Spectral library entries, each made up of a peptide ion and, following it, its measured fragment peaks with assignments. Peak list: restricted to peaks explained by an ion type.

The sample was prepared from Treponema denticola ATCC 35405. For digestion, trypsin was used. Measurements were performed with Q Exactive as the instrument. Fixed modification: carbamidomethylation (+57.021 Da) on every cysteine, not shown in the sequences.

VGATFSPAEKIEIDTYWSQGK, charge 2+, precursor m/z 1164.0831
[120.08,0.229] = Imm-F
[129.10,0.454] = a2
[136.08,0.202] = Imm-Y
[147.11,0.142] = y1
[157.10,0.322] = b2
[159.09,0.540] = Imm-W
[169.10,0.195] = internal PA
[186.12,0.163] = y2-H2O
[204.13,0.623] = y2
[212.10,0.211] = internal GAT-H2O
[221.13,0.137] = internal TF-CO
[228.13,0.241] = b3
[230.11,0.195] = internal GAT
[249.12,0.152] = internal TF
[298.14,0.379] = internal PAE
[311.17,0.335] = b4-H2O
[314.18,0.264] = y3-H2O
[315.17,0.493] = y3-NH3
[329.18,0.191] = b4
[332.19,0.318] = y3
[385.17,0.161] = internal SPAE
[419.22,1.000] = y4
[426.23,0.421] = internal PAEK
[539.32,0.143] = internal PAEKI
[545.27,0.148] = b6-H2O
[605.30,0.512] = y5
[668.36,0.166] = internal PAEKIE
[768.37,0.167] = y6
[869.41,0.290] = y7
[984.44,0.221] = y8
[1097.53,0.134] = y9
[1226.57,0.207] = y10
[1339.65,0.152] = y11
[1764.88,0.193] = y15
Est. probability: 0.99

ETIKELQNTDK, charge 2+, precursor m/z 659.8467
[129.10,1.000] = y1-H2O
[130.09,0.173] = y1-NH3
[147.11,0.271] = y1
[203.10,0.114] = a2
[213.09,0.248] = b2-H2O
[231.10,0.174] = b2
[242.19,0.081] = internal IK
[262.14,0.163] = y2
[326.17,0.055] = b3-H2O
[363.19,0.111] = y3
[477.23,0.146] = y4
[488.26,0.109] = y8^2
[583.31,0.113] = b5-H2O
[588.27,0.084] = y5-NH3
[605.29,0.083] = y5
[650.84,0.063] = parent-H2O^2
[718.37,0.162] = y6
[829.40,0.130] = y7-H2O
[830.39,0.060] = y7-NH3
[847.42,0.287] = y7
[975.51,0.215] = y8
Est. probability: 0.99

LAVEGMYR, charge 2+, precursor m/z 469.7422
[136.08,0.775] = Imm-Y
[143.12,0.209] = internal AV-CO
[157.13,0.924] = a2
[158.09,0.208] = y1-NH3
[171.11,0.113] = internal AV
[175.12,0.630] = y1
[185.13,0.759] = b2
[201.12,0.274] = internal VE-CO
[229.12,0.133] = internal VE
[286.14,0.153] = internal VEG
[318.11,0.103] = internal EGM
[321.16,0.413] = y2-NH3
[338.18,0.092] = y2
[509.22,0.099] = y4-NH3
[526.24,1.000] = y4
[637.28,0.147] = y5-H2O
[638.26,0.093] = y5-NH3
[655.29,0.948] = y5
[754.35,0.739] = y6
[825.39,0.527] = y7
Est. probability: 0.99

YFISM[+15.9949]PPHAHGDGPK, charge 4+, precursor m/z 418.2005
[120.08,0.607] = Imm-F
[127.09,0.028] = internal GP-CO
[129.10,0.062] = y1-H2O
[130.09,0.033] = y1-NH3
[136.08,1.000] = Imm-Y
[147.11,0.045] = y1
[155.08,0.035] = internal GP
[209.10,0.043] = internal HA
[235.07,0.075] = internal SM[+15.9949]
[235.12,0.069] = internal PH
[244.17,0.045] = y2
[283.14,0.211] = a2
[301.19,0.210] = y3
[310.11,0.030] = internal HGD
[311.14,0.025] = b2
[403.21,0.025] = internal PPHA
[409.70,0.096] = y8^2
[449.22,0.024] = y9-H2O^2
[458.23,0.107] = y9^2
[473.24,0.060] = y5
[497.75,0.030] = y10-H2O^2
[506.75,0.160] = y10^2
[592.29,0.028] = y6-H2O
[610.29,0.091] = y6
[681.33,0.089] = y7
[818.39,0.066] = y8
[915.44,0.078] = y9
[1012.50,0.068] = y10
Est. probability: 0.99

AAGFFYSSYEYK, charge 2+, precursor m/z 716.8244
[120.08,1.000] = Imm-F
[129.10,0.222] = y1-H2O
[130.09,0.085] = y1-NH3
[136.08,0.302] = Imm-Y
[143.08,0.281] = b2
[147.11,0.173] = y1
[177.10,0.257] = internal GF-CO
[200.10,0.311] = b3
[205.10,0.079] = internal GF
[223.11,0.064] = internal YS-CO
[251.10,0.088] = internal YS
[283.14,0.113] = internal FY-CO
[293.11,0.118] = internal YE
[310.18,0.283] = y2
[311.14,0.067] = internal FY
[352.17,0.075] = internal GFF
[380.15,0.073] = internal SYE
[421.21,0.132] = y3-H2O
[467.18,0.090] = internal SSYE
[602.28,0.080] = y4
[689.31,0.083] = y5
[776.34,0.187] = y6
[939.41,0.158] = y7
[1086.48,0.102] = y8
Est. probability: 0.99